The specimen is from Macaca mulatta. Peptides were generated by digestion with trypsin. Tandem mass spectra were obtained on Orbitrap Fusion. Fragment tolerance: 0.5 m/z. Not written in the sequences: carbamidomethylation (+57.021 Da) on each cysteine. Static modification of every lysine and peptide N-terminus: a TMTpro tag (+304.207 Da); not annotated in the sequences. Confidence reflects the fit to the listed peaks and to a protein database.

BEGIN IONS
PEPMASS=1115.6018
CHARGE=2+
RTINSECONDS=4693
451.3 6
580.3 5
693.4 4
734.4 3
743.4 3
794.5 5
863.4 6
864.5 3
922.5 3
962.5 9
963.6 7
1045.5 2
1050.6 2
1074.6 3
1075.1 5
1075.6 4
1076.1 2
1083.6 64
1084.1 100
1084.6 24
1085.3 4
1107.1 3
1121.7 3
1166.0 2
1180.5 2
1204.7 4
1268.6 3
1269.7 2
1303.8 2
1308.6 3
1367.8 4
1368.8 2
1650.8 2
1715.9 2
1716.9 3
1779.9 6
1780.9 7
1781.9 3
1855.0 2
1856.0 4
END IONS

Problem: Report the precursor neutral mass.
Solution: Take the m/z, subtract 1.00728, multiply what remains by 2, and you get 2229.189 Da.

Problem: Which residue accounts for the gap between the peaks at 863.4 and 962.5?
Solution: They sit 99.1 apart, and that matches valine (V) (residue mass 99.1).

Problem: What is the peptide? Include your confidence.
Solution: AGGPFEVM(+15.99)AQQTLEK
Estimated probability: 99%

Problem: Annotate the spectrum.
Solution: y1 at 451.3, y2 at 580.3, y3 at 693.4, b5 at 734.4, y4 at 794.5, b6 at 863.4, b6 iso1 at 864.5, y5 at 922.5, b7 at 962.5, b7 iso1 at 963.6, y6 at 1050.6, y7 at 1121.7, b9 at 1180.5, y8 at 1268.6, y8 iso1 at 1269.7, b10 at 1308.6, y9 at 1367.8, y9 iso1 at 1368.8, b13 at 1650.8, y13-NH3 at 1780.9, y13-NH3 iso1 at 1781.9, y14 at 1855.0

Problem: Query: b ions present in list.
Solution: b5, b6, b7, b9, b10 and b13.